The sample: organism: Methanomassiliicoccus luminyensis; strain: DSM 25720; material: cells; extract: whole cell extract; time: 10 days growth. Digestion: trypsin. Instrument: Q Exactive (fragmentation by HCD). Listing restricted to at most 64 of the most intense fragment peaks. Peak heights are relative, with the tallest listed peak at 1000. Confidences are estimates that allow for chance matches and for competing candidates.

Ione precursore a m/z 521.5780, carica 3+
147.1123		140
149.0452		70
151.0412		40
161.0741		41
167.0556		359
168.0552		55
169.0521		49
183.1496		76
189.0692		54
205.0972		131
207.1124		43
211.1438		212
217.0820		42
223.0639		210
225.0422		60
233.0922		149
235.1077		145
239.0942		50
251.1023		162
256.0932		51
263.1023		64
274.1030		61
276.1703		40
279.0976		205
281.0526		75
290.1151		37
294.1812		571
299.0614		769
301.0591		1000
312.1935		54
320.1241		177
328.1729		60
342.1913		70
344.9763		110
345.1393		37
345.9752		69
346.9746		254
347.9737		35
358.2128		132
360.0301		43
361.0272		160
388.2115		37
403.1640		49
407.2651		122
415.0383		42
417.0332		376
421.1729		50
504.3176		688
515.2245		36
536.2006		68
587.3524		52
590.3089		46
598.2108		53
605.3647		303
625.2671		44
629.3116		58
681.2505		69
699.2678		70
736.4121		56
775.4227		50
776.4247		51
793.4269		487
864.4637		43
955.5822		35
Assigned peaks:
147.11 y(1)
251.10 a(2)
256.09 internal GDT-H2O
274.10 internal GDT
276.17 y(2)-H2O
279.10 b(2)
290.12 internal GMT
294.18 y(2)
312.19 internal TPL
320.12 internal DFG
345.14 internal GDTA
358.21 internal PLF
388.21 y(7)-H2O²⁺
407.27 y(3)
421.17 internal FGDT
504.32 y(4)
587.35 y(5)-H2O
598.21 b(5)
605.36 y(5)
681.25 b(6)-H2O
699.27 b(6)
736.41 y(6)
775.42 y(7)-H2O
776.42 y(7)-H2O 13C
793.43 y(7)
864.46 y(8)
Best candidate: YDFGDTAGMTPLFK
Assignment confidence: high
Alternative assignments: none
Mods: none | Calculated monoisotopic mass: 1561.7123 Da | Precursor mass error: -0.1 ppm | Bonds covered: 10 of 13 | Neutral mass: 1561.712 Da